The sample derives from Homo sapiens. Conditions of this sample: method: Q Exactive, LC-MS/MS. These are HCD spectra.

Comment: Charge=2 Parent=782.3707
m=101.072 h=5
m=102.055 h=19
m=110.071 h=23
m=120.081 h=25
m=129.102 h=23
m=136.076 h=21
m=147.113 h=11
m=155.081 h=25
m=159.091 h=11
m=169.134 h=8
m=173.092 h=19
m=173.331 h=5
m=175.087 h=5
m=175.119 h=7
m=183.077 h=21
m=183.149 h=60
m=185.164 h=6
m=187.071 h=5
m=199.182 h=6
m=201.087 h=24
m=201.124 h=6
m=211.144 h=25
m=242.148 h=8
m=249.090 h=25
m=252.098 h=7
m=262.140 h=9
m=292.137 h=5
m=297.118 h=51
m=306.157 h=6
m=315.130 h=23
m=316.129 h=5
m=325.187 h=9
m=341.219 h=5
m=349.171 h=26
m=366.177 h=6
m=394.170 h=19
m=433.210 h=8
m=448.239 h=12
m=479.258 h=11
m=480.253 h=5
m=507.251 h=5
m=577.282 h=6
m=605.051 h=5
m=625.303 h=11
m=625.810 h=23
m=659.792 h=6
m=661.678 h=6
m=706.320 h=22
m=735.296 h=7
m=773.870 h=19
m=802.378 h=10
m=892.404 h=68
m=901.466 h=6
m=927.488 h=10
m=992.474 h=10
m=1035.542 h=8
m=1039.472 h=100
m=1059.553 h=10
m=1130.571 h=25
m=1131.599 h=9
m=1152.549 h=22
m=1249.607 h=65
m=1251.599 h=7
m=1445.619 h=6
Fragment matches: 102.055 = a1, 120.081 = Imm-F, 129.102 = y1-H2O, 147.113 = y1, 159.091 = Imm-W, 173.092 = a2, 183.077 = b2-H2O, 183.149 = internal-PI-CO, 201.087 = b2, 211.144 = internal-PI, 262.140 = y2, 297.118 = b3-H2O, 315.130 = b3, 316.129 = internal-WE, 325.187 = internal-NPI, 349.171 = y3, 394.170 = b4-H2O, 448.239 = y4, 507.251 = b5-H2O, 577.282 = y5, 625.303 = y10^2+, 706.320 = y6, 802.378 = internal-PIFWEE, 892.404 = y7, 1039.472 = y8, 1152.549 = y9, 1249.607 = y10
Proposed sequence: EANPIFWEEVSDK
Match confidence: very high, 99%
Formula: C71H102N16O24 | Share of listed intensity explained: 66% | Organism: Homo sapiens | Order not shown by the fragments: E1-A2